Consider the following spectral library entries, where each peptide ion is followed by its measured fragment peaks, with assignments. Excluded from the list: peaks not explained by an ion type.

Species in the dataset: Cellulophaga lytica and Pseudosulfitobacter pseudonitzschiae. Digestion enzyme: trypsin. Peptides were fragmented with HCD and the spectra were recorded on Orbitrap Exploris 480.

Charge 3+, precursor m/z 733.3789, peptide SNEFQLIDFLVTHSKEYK
[101.071, 10] = imm. Q;
[120.081, 33] = imm. F;
[129.102, 16] = y1-H2O;
[147.113, 11] = y1;
[174.088, 12] = a2;
[185.056, 28] = b2-NH3;
[202.082, 100] = b2;
[214.155, 11] = internal-QL-CO;
[242.149, 10] = internal-QL;
[244.094, 10] = internal-NE;
[276.134, 30] = internal-FQ;
[310.176, 32] = y2;
[314.099, 36] = b3-NH3;
[331.125, 66] = b3;
[342.203, 8] = internal-LID;
[376.188, 14] = internal-IDF;
[387.168, 14] = internal-EFQ-H2O;
[389.220, 13] = internal-FQL;
[405.176, 11] = internal-EFQ;
[461.167, 14] = b4-NH3;
[478.194, 10] = b4;
[489.272, 10] = internal-LIDF;
[518.261, 7] = internal-EFQL;
[552.808, 7] = y9²⁺;
[567.315, 7] = y4;
[617.334, 7] = y10-H2O²⁺;
[626.343, 20] = y10²⁺;
[654.347, 18] = y5;
[683.855, 41] = y11²⁺;
[702.314, 7] = b6-NH3;
[740.396, 51] = y12²⁺;
[791.405, 21] = y6;
[796.940, 72] = y13²⁺;
[851.966, 14] = y14-H2O²⁺;
[852.457, 50] = y14-NH3²⁺;
[860.968, 38] = y14²⁺;
[892.454, 49] = y7;
[934.505, 48] = y15²⁺;
[935.004, 61] = y15²⁺ M+1;
[990.021, 8] = y16-H2O²⁺;
[990.517, 16] = y16-NH3²⁺;
[991.521, 36] = y8;
[999.025, 24] = y16²⁺;
[999.526, 38] = y16²⁺ M+1;
[1104.606, 22] = y9;
[1251.680, 17] = y10;
[1366.706, 34] = y11;
[1479.794, 16] = y12
Estimated confidence: firm, 99%